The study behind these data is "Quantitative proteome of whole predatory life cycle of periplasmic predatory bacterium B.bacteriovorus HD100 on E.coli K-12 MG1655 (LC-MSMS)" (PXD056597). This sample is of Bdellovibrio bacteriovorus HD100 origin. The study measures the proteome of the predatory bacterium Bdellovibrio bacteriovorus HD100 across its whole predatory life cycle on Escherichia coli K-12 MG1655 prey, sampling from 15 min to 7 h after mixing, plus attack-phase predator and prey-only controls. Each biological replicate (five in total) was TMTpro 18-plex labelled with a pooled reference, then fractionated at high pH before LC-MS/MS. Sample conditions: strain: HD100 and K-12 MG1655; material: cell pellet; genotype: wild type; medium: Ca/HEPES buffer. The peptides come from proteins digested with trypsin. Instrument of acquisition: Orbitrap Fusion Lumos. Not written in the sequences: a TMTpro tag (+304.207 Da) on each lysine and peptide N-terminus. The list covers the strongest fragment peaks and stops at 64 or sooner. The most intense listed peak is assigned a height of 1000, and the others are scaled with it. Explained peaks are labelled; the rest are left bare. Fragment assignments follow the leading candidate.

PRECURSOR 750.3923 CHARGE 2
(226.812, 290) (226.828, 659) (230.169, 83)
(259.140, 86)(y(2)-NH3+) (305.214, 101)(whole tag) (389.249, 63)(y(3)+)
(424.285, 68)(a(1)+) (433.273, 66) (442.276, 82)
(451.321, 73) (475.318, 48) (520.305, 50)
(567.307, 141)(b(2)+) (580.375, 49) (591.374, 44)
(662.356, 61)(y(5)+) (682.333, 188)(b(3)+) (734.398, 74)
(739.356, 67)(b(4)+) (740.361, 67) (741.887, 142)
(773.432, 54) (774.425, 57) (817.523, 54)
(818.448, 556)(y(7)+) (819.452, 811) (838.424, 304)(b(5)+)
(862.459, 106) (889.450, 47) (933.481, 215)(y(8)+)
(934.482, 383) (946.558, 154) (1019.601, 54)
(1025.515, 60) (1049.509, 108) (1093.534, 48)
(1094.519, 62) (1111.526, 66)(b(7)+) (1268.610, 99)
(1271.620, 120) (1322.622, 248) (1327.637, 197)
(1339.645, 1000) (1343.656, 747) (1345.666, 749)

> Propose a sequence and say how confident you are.
FDDGVWSLTR (99%)
Apparently also in the isolation window: QSVDQPVQTGYKAVDSMIPIGR [z=4] - y(4)+ = 442.276, b(2)+ = 520.305, b(4)+ = 734.398, y(7)+ = 773.432, b(5)+ = 862.459